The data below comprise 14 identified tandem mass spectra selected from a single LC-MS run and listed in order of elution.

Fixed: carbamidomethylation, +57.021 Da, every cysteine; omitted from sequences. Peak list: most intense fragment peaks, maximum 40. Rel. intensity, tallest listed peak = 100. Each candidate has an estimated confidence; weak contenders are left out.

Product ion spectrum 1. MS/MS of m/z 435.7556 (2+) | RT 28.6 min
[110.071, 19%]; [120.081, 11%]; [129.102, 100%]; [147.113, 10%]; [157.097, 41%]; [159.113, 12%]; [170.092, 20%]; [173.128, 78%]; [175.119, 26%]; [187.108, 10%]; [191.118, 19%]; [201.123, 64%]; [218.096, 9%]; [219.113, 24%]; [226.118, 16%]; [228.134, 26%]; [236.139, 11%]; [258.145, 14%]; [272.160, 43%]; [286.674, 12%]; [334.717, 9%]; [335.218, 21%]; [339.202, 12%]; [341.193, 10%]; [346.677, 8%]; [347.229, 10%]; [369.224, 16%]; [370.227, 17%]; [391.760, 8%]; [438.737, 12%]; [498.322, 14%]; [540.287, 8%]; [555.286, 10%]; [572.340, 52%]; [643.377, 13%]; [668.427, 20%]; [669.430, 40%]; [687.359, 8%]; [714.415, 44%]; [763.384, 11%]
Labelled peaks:
147.11 → y1 +K
347.23 → y3 +LS
572.34 → y5 +PQ
286.67 → y5^2
643.38 → y6 +A
714.42 → y7 +A
157.10 → b2 +GV
228.13 → b3 +A
129.10 → a2
339.20 → int. PQL
First choice: GVAAPQLSK
Estimated probability: 0.99

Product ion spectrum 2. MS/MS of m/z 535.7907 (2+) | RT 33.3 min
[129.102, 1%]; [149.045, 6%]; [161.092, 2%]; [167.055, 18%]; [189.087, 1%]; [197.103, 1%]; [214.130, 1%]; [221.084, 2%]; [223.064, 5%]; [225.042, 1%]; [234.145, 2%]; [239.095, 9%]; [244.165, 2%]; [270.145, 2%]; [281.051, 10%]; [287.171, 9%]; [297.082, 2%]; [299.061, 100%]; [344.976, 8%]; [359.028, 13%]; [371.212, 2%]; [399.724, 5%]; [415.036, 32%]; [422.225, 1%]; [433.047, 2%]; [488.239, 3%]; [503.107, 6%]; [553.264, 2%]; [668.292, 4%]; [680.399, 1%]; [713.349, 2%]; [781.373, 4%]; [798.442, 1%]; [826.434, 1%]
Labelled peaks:
234.15 → y2 +SK
680.40 → y6
189.09 → b2 +TS
129.10 → y1-H2O
161.09 → a2
First choice: TSTTALYVSK
Estimated probability: 0.90

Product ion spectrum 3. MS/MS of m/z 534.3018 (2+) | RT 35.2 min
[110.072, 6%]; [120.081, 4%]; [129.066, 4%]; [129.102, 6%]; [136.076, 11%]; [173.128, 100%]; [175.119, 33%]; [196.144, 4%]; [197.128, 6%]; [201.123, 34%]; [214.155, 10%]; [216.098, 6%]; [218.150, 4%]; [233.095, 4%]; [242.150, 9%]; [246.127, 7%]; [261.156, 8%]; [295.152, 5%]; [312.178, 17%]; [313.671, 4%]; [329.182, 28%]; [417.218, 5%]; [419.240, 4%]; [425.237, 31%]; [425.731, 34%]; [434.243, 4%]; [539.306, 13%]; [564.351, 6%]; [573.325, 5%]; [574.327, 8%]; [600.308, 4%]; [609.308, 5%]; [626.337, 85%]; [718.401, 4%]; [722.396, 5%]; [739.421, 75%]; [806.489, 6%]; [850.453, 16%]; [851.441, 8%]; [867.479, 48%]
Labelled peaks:
175.12 → y1 +R
312.18 → y2 +H
539.31 → y4 +NI
626.34 → y5 +S
313.67 → y5^2
739.42 → y6 +I
867.48 → y7 +Q
434.24 → y7^2
201.12 → b2 +SL
329.18 → b3 +Q
295.15 → y2-NH3
609.31 → y5-NH3
722.40 → y6-NH3
850.45 → y7-NH3
425.73 → y7-NH3^2
425.24 → b4-NH3
173.13 → a2
214.16 → int. LQ-CO
242.15 → int. LQ
110.07 → immonium H
First choice: SLQISNIHR
Estimated probability: 0.99

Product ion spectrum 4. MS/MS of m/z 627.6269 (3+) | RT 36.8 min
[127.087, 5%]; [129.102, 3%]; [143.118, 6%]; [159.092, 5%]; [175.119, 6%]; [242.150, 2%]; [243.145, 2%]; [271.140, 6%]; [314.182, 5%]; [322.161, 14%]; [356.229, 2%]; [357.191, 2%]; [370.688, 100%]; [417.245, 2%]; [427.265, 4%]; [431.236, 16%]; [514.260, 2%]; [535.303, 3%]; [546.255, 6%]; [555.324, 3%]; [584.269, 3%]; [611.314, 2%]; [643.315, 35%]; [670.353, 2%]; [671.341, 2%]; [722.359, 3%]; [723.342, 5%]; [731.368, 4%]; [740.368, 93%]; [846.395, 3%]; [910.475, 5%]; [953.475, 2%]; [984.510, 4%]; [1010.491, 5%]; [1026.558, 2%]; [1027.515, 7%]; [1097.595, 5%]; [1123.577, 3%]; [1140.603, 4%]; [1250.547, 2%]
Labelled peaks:
175.12 → y1 +R
417.25 → y3 +LE
731.37 → y6 +GQE
846.40 → y7 +D
1250.55 → y11
159.09 → immonium W
First choice: WTTK(gg)STSEDGQELER
Estimated probability: 0.90

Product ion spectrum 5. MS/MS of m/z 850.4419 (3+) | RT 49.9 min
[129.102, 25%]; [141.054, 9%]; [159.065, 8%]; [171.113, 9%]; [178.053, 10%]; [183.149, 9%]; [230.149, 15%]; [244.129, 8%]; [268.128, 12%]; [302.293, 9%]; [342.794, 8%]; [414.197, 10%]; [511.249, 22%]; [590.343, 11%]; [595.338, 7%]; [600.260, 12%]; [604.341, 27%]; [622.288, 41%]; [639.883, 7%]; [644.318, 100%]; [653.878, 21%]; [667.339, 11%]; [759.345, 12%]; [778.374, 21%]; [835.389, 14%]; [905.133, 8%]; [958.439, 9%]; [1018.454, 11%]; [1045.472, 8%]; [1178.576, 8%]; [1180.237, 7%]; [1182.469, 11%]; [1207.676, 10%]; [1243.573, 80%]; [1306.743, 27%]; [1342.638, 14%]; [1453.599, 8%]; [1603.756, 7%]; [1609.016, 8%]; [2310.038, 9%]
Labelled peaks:
644.32 → y6
759.35 → y7 +D
958.44 → y9 +AQ
1045.47 → y10 +S
1243.57 → y12 +PT
622.29 → y12^2
1342.64 → y13 +V
230.15 → b2 +TK
1207.68 → b12
604.34 → b12^2
1306.74 → b13 +V
653.88 → b13^2
171.11 → b3-NH3^2
595.34 → b12-H2O^2
600.26 → int. PTSAQD
First choice: TKKPSPLANNGVVPTSAQDPGSPMR
Estimated probability: 0.90

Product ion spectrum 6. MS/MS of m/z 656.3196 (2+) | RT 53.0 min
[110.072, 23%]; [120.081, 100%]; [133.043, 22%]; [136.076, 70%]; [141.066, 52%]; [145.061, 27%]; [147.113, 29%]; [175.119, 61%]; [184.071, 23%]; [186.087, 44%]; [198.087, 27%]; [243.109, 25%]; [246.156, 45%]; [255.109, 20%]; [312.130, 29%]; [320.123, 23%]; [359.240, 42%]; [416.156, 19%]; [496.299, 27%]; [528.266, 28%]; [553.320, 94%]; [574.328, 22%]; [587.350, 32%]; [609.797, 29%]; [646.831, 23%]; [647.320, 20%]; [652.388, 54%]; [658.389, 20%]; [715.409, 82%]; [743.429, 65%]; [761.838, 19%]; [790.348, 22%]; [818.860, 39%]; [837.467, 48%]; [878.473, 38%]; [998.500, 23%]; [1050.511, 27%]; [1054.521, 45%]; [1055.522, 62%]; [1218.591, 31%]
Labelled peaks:
147.11 → y1 +K
587.35 → y6
658.39 → y7 +A
715.41 → y8 +G
878.47 → y9 +Y
1050.51 → y11 +GD
416.16 → b5-H2O
647.32 → p-H2O^2
320.12 → int. FGD
120.08 → immonium F
136.08 → immonium Y
First choice: GGFGDYGAGGQVVK
Estimated probability: 0.90
Probable co-eluting peptide: GGAGSGGGSCYGCGQVGHLAR (3+, m/z 655.62): y1 175.12, b3 186.09, b4 243.11, y2 246.16, y3 359.24, y4 496.30, y5 553.32, y6 652.39, y8 837.47, y10 1054.52

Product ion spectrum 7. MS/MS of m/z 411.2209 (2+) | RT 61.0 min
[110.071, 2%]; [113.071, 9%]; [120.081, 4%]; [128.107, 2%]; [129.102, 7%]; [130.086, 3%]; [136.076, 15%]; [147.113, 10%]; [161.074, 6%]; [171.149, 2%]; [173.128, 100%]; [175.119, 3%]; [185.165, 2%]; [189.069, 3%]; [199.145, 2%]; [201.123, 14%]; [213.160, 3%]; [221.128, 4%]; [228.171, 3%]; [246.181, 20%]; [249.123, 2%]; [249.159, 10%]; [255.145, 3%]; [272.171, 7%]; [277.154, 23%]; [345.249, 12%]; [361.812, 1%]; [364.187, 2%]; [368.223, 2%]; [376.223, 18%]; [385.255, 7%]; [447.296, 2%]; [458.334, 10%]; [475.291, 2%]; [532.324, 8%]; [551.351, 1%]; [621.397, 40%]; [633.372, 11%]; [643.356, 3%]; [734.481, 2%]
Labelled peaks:
175.12 → y1 +R
272.17 → y2 +P
385.26 → y3 +L
532.32 → y4 +F
633.37 → y5 +T
189.07 → b2 +GM
255.15 → y2-NH3
161.07 → a2
120.08 → immonium F
First choice: GMTFLPR
Estimated probability: 0.90

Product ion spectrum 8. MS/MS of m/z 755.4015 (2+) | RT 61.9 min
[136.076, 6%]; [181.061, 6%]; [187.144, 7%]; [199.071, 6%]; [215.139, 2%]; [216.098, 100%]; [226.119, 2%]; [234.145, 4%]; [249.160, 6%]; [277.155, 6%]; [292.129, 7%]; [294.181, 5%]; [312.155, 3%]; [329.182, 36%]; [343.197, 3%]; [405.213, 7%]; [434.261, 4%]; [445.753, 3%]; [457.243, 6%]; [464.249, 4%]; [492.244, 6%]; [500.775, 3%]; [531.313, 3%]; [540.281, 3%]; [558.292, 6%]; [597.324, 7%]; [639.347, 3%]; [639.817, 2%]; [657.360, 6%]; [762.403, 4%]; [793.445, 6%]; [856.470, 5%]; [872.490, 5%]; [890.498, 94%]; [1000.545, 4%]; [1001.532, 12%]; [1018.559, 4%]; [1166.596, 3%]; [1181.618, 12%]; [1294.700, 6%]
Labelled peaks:
234.15 → y2 +SK
434.26 → y4 +TV
597.32 → y5 +Y
793.45 → y7 +PV
890.50 → y8 +P
445.75 → y8^2
1018.56 → y9 +Q
1181.62 → y10 +Y
1294.70 → y11 +I
216.10 → b2 +SQ
329.18 → b3 +I
492.24 → b4 +Y
872.49 → y8-H2O
1000.55 → y9-H2O
1001.53 → y9-NH3
500.78 → y9-H2O^2
639.35 → y11-NH3^2
199.07 → b2-NH3
312.16 → b3-NH3
464.25 → a4
226.12 → int. QP
249.16 → int. IY-CO
277.16 → int. IY
292.13 → int. YQ
294.18 → int. PPV
405.21 → int. QIY
457.24 → int. PPVY
558.29 → int. PPVYT
657.36 → int. PPVYTV
136.08 → immonium Y
First choice: SQIYQPPVYTVSK
Estimated probability: 0.99

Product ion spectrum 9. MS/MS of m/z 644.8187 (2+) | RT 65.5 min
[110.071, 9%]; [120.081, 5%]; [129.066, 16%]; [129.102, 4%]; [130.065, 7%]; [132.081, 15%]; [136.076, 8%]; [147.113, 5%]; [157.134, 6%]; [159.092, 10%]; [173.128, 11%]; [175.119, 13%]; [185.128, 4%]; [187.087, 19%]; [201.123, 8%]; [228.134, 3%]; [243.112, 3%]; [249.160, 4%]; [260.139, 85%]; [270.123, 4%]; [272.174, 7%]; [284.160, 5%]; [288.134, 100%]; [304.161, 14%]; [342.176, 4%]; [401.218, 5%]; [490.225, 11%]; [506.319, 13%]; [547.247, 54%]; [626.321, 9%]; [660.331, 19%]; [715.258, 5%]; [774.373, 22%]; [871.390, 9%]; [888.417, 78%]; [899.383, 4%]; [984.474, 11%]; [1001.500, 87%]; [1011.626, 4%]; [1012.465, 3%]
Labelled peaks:
175.12 → y1 +R
304.16 → y2 +E
490.23 → y4 +GE
547.25 → y5 +G
660.33 → y6 +L
774.37 → y7 +N
888.42 → y8 +N
1001.50 → y9 +I
288.13 → b2 +TW
401.22 → b3 +I
871.39 → y8-NH3
984.47 → y9-NH3
270.12 → b2-H2O
260.14 → a2
228.13 → int. IN
342.18 → int. INN
159.09 → immonium W
First choice: TWINNLGGEER
Estimated probability: 0.99

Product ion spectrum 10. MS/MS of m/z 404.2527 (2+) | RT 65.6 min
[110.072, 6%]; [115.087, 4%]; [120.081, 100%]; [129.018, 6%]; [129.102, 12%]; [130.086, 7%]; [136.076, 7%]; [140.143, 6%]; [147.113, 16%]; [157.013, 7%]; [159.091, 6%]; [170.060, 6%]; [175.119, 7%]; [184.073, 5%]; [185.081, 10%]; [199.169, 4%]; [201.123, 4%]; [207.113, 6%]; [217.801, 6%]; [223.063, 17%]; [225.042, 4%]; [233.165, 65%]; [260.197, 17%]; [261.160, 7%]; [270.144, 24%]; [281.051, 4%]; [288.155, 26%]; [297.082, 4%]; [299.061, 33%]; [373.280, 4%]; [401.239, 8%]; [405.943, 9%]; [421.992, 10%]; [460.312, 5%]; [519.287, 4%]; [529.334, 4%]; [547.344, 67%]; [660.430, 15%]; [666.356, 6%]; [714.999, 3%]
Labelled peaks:
147.11 → y1 +K
260.20 → y2 +L
373.28 → y3 +L
460.31 → y4 +S
547.34 → y5 +S
660.43 → y6 +I
261.16 → b2 +FI
129.10 → y1-H2O
130.09 → y1-NH3
529.33 → y5-H2O
233.17 → a2
201.12 → int. IS
270.14 → int. ISS-H2O
288.16 → int. ISS
401.24 → int. ISSL
120.08 → immonium F
First choice: FISSLLK
Estimated probability: 0.99

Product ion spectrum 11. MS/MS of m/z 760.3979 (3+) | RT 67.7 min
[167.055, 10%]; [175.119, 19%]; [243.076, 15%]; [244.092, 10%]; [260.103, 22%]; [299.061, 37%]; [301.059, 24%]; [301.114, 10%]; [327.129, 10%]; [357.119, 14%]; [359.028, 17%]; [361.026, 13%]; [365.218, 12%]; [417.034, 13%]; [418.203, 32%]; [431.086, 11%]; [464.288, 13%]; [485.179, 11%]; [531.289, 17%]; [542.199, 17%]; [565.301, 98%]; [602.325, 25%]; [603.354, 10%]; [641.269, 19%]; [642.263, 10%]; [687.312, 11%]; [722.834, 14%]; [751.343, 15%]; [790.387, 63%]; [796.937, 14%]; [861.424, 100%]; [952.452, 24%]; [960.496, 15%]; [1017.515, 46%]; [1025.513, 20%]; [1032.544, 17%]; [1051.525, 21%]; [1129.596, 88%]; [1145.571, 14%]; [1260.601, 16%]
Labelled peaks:
175.12 → y1 +R
603.35 → y4 +K(gg)VS
1032.54 → y9
1129.60 → y10 +P
565.30 → y10^2
796.94 → y15^2
687.31 → b6
952.45 → b9 +PPA
1051.53 → b10 +V
327.13 → int. PGGD
365.22 → int. PPAV
464.29 → int. PPAVV
First choice: LGICNEPPAVVPGGDTVK(gg)VSR
Estimated probability: 0.90

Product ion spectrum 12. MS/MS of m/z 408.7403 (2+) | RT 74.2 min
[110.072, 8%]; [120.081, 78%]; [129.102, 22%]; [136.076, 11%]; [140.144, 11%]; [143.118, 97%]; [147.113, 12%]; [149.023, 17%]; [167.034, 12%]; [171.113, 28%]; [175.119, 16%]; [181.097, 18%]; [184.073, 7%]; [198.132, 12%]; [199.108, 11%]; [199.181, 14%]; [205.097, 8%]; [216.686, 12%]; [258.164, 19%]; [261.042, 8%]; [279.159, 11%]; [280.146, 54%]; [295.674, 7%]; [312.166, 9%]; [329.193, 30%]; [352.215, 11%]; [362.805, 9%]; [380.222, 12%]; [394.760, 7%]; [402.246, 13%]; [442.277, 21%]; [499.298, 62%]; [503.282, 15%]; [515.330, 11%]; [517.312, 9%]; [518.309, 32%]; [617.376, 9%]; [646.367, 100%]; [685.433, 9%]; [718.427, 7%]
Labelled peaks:
175.12 → y1 +R
329.19 → y3 +GP
442.28 → y4 +L
499.30 → y5 +G
646.37 → y6 +F
171.11 → b2 +GI
312.17 → y3-NH3
143.12 → a2
205.10 → int. FG
120.08 → immonium F
First choice: GIFGLGPR
Estimated probability: 0.99

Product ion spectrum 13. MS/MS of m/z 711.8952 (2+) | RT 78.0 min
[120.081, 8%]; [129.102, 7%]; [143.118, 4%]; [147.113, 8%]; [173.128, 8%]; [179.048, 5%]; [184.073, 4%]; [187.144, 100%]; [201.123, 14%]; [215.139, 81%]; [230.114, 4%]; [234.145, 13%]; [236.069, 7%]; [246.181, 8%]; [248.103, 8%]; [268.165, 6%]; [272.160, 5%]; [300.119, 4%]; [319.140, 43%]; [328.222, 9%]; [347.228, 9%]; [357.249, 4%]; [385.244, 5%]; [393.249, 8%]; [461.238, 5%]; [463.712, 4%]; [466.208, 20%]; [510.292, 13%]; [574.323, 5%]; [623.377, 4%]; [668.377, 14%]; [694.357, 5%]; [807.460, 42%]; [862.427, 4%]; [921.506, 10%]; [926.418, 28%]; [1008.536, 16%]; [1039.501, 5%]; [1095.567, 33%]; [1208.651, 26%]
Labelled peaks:
147.11 → y1 +K
234.15 → y2 +S
347.23 → y3 +I
510.29 → y4 +Y
623.38 → y5 +L
807.46 → y7 +PS
921.51 → y8 +N
1008.54 → y9 +S
1095.57 → y10 +S
1208.65 → y11 +L
215.14 → b2 +TL
328.22 → b3 +L
129.10 → y1-H2O
187.14 → a2
173.13 → int. LS-CO
201.12 → int. LS
461.24 → int. PSLY
574.32 → int. PSLYI
First choice: TLLSSNPSLYISK
Estimated probability: 0.99

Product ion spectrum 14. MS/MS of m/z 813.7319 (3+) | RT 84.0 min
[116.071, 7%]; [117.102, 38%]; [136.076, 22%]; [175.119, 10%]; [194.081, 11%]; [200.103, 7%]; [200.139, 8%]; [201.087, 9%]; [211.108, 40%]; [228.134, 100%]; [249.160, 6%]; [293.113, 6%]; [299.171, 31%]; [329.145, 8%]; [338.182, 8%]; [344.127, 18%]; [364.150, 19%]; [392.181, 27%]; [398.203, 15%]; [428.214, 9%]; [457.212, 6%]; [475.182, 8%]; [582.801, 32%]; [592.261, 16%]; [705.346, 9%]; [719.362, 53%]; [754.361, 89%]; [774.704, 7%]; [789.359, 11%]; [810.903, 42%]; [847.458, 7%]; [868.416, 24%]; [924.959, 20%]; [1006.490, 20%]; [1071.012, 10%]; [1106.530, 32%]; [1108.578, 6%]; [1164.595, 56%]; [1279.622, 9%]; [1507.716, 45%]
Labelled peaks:
175.12 → y1 +R
338.18 → y2 +Y
719.36 → y5 +PFH
847.46 → y6 +K
1164.60 → y9 +GPY
582.80 → y9^2
1279.62 → y10 +D
1507.72 → y12 +PM
754.36 → y12^2
810.90 → y13^2 +L
868.42 → y14^2 +D
924.96 → y15^2 +L
1006.49 → y16^2 +Y
1071.01 → y17^2 +E
1106.53 → y18^2 +A
228.13 → b2 +VQ
299.17 → b3 +A
428.21 → b4 +E
211.11 → b2-NH3
200.14 → a2
200.10 → int. QA
201.09 → int. AE
293.11 → int. EY
329.15 → int. QAE
344.13 → int. PMD
364.15 → int. AEY
392.18 → int. YLD
457.21 → int. DLPM
136.08 → immonium Y
First choice: VQAEYLDLPMDGPYKPFHYR
Estimated probability: 0.99

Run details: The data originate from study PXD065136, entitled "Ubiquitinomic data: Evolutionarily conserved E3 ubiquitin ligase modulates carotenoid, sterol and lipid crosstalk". The sample was sourced from Phaffia rhodozyma. Sample conditions: strain: CBS 6938; genotype: wild type; material: cells; time: 12 h culture; extract: K-ε-GG ubiquitin remnant peptide enrichment. Protease used: trypsin. Precursors were fragmented using HCD; instrument: Q Exactive HF-X.